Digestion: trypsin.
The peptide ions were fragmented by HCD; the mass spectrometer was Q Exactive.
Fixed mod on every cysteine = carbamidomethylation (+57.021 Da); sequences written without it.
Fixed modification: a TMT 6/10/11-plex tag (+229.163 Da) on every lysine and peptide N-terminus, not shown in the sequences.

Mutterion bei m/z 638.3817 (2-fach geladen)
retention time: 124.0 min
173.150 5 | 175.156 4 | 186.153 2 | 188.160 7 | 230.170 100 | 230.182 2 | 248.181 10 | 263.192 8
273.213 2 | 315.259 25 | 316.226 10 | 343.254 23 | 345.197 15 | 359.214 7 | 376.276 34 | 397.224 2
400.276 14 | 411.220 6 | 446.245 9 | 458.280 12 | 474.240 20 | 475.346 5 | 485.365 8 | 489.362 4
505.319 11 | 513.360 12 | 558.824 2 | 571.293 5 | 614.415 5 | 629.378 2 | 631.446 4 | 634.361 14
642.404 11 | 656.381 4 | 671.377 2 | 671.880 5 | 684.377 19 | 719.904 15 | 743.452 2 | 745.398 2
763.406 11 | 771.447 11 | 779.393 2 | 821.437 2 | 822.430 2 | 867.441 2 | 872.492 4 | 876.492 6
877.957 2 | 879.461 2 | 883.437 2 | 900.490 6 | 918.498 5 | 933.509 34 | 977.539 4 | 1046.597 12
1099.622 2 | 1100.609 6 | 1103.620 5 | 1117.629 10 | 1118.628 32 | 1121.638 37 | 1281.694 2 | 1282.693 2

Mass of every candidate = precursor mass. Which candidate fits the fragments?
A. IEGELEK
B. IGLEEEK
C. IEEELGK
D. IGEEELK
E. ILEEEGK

Pick B, IGLEEEK.

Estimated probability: 0.99
Identified fragments:
* 376.276 = y1
* 505.319 = y2
* 634.361 = y3
* 763.406 = y4
* 876.492 = y5
* 933.509 = y6
* 343.254 = b1
* 400.276 = b2
* 513.360 = b3
* 642.404 = b4
* 771.447 = b5
* 900.490 = b6
* 745.398 = y4-H2O
* 315.259 = a1
* 485.365 = a3
* 743.452 = a5
* 872.492 = a6
* 629.378 = precursor-H2O 2+
* 230.170 = cleaved tag